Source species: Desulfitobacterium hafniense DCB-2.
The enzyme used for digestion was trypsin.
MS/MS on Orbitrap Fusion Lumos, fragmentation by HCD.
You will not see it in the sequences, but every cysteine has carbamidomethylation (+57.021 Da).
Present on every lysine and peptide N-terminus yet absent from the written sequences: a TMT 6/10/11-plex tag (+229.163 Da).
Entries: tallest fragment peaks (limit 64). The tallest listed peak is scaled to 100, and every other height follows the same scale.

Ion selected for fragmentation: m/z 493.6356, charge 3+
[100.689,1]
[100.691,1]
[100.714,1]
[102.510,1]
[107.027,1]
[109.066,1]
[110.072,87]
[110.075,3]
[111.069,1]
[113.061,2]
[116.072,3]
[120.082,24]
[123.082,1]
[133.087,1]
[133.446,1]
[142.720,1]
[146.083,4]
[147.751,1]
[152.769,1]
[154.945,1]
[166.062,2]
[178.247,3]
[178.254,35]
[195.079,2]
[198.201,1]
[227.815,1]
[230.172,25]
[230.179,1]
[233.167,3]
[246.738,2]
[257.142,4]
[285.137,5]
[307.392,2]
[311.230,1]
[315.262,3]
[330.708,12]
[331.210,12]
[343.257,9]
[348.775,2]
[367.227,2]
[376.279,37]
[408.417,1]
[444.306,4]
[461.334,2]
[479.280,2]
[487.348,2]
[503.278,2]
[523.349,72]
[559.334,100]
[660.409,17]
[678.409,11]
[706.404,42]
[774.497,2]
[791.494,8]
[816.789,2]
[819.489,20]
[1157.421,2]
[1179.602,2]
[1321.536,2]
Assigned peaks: 376.279: y_1, 523.349: y_2, 660.409: y_3, 330.708: y_3^2, 343.257: b_1, 444.306: b_2, 559.334: b_3, 706.404: b_4, 819.489: b_5, 315.262: a_1, 678.409: a_4, 791.494: a_5, 257.142: internal-HF-CO, 285.137: internal-HF, 110.072: imm. H, 120.082: imm. F, 230.172: tag ion
Proposed peptide: LTDFLHFK, secure
Modifications: only the fixed ones
Theoretical neutral mass: 1477.8699 Da
Share of listed intensity explained: 80%
Backbone bonds with an ion: 7 of 7
Taxon: Desulfitobacterium hafniense
Neutral mass: 1477.885 Da
Order taken from the database: none